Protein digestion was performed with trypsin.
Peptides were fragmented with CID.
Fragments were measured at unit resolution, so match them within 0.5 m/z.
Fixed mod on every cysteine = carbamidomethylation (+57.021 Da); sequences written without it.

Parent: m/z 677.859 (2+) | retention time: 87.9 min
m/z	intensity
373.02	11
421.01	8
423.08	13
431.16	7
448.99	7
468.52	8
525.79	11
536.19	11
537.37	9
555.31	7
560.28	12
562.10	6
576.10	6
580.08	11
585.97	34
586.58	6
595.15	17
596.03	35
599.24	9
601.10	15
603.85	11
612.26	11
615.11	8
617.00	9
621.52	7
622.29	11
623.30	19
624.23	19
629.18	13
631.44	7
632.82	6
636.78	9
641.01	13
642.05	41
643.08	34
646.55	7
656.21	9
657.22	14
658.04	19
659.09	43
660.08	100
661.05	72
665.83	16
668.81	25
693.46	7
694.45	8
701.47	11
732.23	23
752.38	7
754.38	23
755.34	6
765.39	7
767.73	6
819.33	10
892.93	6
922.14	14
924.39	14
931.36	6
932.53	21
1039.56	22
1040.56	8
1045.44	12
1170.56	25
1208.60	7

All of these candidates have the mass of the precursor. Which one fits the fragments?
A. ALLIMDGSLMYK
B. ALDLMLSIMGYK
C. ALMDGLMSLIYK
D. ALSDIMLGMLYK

Choice C (ALMDGLMSLIYK). Ion types: b and y; matched: 7 for A, 6 for B, 16 for C and 8 for D.

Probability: 99%
Fragment matches: y11++ (642.05); y10++ (585.97); y10 (1170.56); precursor-H2O++ (668.81); y6 (754.38); b7 (732.23); y9 (1039.56); b9 (932.53); y5 (623.30); b6 (601.10); y8 (924.39); y3 (423.08); b10 (1045.44); y4 (536.19); b8 (819.33); y9 M+1 (1040.56); b11 (1208.60); b4 (431.16); y6 M+1 (755.34)